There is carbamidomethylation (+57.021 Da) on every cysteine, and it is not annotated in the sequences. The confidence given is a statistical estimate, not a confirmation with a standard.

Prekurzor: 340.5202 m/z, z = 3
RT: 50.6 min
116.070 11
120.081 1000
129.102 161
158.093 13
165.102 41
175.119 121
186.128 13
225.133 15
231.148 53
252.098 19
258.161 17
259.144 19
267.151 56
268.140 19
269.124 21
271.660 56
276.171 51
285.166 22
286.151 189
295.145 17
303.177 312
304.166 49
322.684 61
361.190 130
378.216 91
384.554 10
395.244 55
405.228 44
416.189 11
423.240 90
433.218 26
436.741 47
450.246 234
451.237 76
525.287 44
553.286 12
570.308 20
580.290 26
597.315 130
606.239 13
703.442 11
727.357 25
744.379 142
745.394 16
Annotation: 175.119 [y1 +R], 303.177 [y2 +Q], 450.246 [y3 +F], 597.315 [y4 +F], 744.379 [y5 +F], 436.741 [y6++ +K], 276.171 [b2 +FK], 423.240 [b3 +F], 570.308 [b4 +F], 158.093 [y1-NH3], 285.166 [y2-H2O], 286.151 [y2-NH3], 433.218 [y3-NH3], 580.290 [y4-NH3], 727.357 [y5-NH3], 258.161 [b2-H2O], 259.144 [b2-NH3], 405.228 [b3-H2O], 553.286 [b4-NH3], 395.244 [a3], 267.151 [int FF-CO], 295.145 [int FF], 120.081 [immonium F]
First choice: FKFFFQR (near certain)
Modifications: none; Chemical formula: C53H70N12O9; Monoisotopic mass: 1018.5389 Da; Error: -0.1 ppm; Bonds covered: 6 of 6; Source protein: Testis-specific Y-encoded-like protein 6 (TSPYL6, Q8N831); Protein positions: 294-300; Protein's organism: Homo sapiens; Measured neutral mass: 1018.539 Da

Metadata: Species sampled: Homo sapiens. The digestion used trypsin. Fragmentation technique: HCD.